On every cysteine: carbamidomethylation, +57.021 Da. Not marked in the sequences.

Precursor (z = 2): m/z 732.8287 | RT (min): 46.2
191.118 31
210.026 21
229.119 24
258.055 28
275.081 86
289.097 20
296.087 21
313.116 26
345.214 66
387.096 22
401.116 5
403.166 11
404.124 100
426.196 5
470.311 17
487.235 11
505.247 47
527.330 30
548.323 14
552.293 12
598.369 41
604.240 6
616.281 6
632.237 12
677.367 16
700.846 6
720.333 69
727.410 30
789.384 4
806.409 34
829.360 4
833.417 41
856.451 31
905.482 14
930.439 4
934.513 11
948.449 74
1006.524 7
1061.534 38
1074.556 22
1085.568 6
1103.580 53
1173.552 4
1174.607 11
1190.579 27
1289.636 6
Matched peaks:
229.12	int. ID
258.06	b2-NH3
275.08	b2
289.10	int. QC
345.21	y3
387.10	b3-NH3
403.17	int. CEI
404.12	b3
487.24	y4-H2O
505.25	y4
604.24	a5
616.28	y5-NH3
632.24	b5
720.33	y6
833.42	y7
930.44	y8-H2O
948.45	y8
1061.53	y9
1173.55	y10-NH3
1190.58	y10
Match: NCEIDISQCPTK (very strong, 99%)
Modified residues: only the fixed ones | Error: +3.0 ppm | Share of listed intensity explained: 59% | Precursor neutral mass: 1463.643 Da

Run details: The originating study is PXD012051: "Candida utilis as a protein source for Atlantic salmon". Organism of origin: Salmo salar. Conditions of this sample: material: blood plasma. The digesting enzyme was trypsin. Run on Q Exactive.